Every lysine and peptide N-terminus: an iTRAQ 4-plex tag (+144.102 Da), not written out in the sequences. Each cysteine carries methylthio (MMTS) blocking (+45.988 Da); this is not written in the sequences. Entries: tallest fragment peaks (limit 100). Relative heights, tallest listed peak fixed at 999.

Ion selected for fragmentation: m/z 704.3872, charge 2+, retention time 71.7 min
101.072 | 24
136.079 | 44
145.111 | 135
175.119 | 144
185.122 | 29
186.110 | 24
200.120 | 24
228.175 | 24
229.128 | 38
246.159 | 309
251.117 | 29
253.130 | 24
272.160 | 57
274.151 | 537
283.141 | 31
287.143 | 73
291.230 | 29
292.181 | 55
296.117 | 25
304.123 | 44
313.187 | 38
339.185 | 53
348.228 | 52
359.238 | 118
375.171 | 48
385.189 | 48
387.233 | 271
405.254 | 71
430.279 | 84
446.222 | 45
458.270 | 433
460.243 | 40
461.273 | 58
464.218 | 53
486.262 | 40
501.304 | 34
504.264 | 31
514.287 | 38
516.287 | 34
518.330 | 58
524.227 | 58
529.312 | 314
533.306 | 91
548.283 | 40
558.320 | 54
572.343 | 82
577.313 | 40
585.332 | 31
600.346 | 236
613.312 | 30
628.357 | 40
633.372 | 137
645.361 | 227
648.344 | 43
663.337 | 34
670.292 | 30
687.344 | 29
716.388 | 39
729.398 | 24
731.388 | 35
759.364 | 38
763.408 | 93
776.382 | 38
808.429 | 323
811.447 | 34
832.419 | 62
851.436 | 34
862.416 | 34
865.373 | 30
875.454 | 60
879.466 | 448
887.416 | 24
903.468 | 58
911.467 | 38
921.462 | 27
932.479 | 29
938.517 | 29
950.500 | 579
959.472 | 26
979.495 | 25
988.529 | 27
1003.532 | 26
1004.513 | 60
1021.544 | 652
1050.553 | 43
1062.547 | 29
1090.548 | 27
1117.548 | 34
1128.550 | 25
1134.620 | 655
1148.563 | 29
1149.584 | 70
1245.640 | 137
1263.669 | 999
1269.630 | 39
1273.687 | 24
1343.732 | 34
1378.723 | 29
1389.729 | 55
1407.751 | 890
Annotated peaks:
y1 175.119
y2 246.159
y3 359.238
y6 645.361
y7 808.429
y8 879.466
y9 950.500
y10 1021.544
y11 1134.620
b1 274.151
b2 387.233
b3 458.270
b4 529.312
b5 600.346
b6 763.408
b8 921.462
y2-NH3 229.128
y9-H2O 932.479
y10-H2O 1003.532
y10-NH3 1004.513
b7-H2O 832.419
b8-H2O 903.468
a3 430.279
internal AQL 313.187
immonium Q 101.072
Interpretation: ELAAAYSAQLAR, probability 99%
Modified residues: only the fixed ones
Theoretical neutral mass: 1406.7640 Da
Mass error: -2.9 ppm
Cleavages seen: 10 of 11
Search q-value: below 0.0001
Source protein: Triosephosphate isomerase (tpiA, B7J7U7)
Residues: 193-204
Species: Acidithiobacillus ferrooxidans
Stretches of unproven order: S7-A8

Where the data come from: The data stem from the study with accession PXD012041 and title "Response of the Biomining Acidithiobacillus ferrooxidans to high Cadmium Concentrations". Source organism: Acidithiobacillus ferrooxidans ATCC 53993. Conditions of this sample: strain: ATCC 53993; material: cells; itraq mix: control (114), adapted to 100 mM CdSO4 (115), 60 min shock in 75 mM CdSO4 (116). Protease for the digest: trypsin. Mass spectrometer used: TripleTOF 5600.